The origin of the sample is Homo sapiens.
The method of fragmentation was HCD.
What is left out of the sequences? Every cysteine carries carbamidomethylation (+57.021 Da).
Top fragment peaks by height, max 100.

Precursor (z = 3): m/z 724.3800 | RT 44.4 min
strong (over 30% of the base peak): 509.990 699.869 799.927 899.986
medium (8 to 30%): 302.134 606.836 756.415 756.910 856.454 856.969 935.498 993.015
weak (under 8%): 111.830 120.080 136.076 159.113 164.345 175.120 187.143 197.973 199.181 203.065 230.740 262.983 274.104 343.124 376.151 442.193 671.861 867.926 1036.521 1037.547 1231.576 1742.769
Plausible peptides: {"VSDASISLGEPVSDVVSTRPR": "near certain"}
Modified residues: none
Formula: C91H155N27O34
Calculated mass: 2170.1230 Da
Mass error: -2.2 ppm
Share of listed intensity explained: 72%
Cleavages seen: 10 of 20
Source protein: Gamma-tubulin complex component 6 (TUBGCP6, Q96RT7)
Residues: 1245-1265
Species: Homo sapiens
Neutral mass: 2170.118 Da
Stretches of unproven order: G9-E10, P11-P20
Peak assignments:
175.120 y1
606.836 y11 2+
699.869 y13 2+
756.415 y14 2+
799.927 y15 2+
856.454 y16 2+
899.986 y17 2+
935.498 y18 2+
993.015 y19 2+
1036.521 y20 2+
302.134 b3
442.193 b5-H2O
159.113 a2
203.065 int SD
274.104 int SDA
756.910 y14 2+ isotope